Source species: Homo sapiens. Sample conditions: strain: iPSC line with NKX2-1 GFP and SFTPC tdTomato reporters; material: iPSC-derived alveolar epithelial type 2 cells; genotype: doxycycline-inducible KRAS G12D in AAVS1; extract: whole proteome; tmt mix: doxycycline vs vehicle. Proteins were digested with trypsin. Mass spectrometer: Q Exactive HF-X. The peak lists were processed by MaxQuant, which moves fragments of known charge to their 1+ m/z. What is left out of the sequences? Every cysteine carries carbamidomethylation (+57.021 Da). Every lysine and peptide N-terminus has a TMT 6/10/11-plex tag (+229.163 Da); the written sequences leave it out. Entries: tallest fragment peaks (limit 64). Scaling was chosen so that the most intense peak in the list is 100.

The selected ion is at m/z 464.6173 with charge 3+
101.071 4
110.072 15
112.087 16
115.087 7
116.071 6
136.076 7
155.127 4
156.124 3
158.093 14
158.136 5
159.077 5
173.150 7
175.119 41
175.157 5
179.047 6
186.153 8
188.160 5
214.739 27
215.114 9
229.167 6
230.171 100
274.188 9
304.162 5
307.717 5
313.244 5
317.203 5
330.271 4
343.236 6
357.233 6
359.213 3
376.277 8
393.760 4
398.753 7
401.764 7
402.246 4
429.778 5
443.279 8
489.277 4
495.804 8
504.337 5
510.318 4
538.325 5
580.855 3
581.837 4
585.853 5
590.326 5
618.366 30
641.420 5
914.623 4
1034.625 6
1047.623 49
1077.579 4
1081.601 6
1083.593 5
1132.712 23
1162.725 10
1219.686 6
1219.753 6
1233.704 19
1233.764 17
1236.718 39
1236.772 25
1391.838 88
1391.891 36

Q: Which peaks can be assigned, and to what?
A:
mz,ion
101.071,immonium Q
112.087,immonium R-NH3
158.093,y1-NH3
175.119,y1
215.114,y2-NH3
230.171,tag ion
317.203,b1
401.764,b3++
402.246,y4
443.279,b4-H2O++
489.277,y5
495.804,b5++
538.325,y8++
580.855,b7++
590.326,y6
1047.623,b6
1391.838,p

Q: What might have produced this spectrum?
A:
- SQKTSGIGR (secure)

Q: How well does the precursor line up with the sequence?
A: m/z calculated: 464.6172. Resulting error: +0.2 ppm.